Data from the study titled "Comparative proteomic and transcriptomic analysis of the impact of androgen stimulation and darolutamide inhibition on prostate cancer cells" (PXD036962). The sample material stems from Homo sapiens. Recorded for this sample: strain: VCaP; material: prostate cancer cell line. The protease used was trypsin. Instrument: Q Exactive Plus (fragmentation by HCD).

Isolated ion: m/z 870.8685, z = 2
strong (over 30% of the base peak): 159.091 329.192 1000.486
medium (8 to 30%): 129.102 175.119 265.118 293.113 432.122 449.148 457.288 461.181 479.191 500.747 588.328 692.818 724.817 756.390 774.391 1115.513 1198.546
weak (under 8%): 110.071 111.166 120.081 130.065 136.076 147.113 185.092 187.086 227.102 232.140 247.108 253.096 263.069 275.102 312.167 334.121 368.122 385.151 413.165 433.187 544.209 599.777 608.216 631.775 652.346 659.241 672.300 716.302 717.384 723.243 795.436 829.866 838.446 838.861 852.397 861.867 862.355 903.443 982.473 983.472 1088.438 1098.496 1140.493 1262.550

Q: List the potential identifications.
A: EYWM(ox)DPEGEMKPGR (0.99)

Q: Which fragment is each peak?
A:
175.119 y1
232.140 y2
329.192 y3
457.288 y4
588.328 y5
774.391 y7
1000.486 y9
500.747 y9++
1115.513 y10
1262.550 y11
631.775 y11++
724.817 y12++
293.113 b2
479.191 b3
312.167 y3-NH3
982.473 y9-H2O
1098.496 y10-NH3
1198.546 y11-CH4SO
599.777 y11-CH4SO++
692.818 y12-CH4SO++
716.302 y12-NH3++
275.102 b2-H2O
461.181 b3-H2O
608.216 b4-H2O
723.243 b5-H2O
265.118 a2
861.867 p-H2O++
862.355 p-NH3++
227.102 int PE
263.069 int M(ox)D
334.121 int WM(ox)
413.165 int PEGE
449.148 int WM(ox)D
544.209 int PEGEM
672.300 int PEGEMK
136.076 immonium Y
159.091 immonium W
983.472 y9-H2O isotope